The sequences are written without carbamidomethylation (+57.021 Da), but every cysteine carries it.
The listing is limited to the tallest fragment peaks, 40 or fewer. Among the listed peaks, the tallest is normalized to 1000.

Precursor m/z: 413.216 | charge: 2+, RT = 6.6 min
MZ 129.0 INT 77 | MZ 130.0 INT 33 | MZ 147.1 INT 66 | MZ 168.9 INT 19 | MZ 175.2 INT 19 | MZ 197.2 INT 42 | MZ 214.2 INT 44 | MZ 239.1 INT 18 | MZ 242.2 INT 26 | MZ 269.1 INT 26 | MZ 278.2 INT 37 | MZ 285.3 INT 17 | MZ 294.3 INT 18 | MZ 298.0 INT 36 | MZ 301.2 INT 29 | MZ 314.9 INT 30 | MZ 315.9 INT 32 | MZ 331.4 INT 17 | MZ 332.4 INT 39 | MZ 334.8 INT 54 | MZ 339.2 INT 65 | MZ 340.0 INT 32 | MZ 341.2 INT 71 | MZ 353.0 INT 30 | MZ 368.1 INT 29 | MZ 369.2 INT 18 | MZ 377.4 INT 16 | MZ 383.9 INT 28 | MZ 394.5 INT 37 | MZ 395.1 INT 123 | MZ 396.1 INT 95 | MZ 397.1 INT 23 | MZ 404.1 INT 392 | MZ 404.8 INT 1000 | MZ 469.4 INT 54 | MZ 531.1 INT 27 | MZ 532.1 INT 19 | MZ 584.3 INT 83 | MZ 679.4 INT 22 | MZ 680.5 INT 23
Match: QLDHGQK
Estimated confidence: 90%
Elemental formula: C34H56N12O12 | Calculated mass: 824.4141 Da | Bond coverage: 4 of 6 | Neutral mass: 824.417 Da
Fragment ions: 147.1 [y1+] | 214.2 [a2+] | 242.2 [b2+] | 332.4 [y3+] | 339.2 [b3-H2O+] | 404.1 [parent-H2O++] | 469.4 [y4+] | 584.3 [y5+] | 680.5 [y6-NH3+]

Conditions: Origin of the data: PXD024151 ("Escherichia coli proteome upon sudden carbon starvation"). In terms of species, the sample is from Escherichia coli. Recorded for this sample: material: cells. Digestion of the proteins employed trypsin. Acquired on LTQ Orbitrap Elite with CID. Fragments were measured at unit resolution, so match them within 0.5 m/z.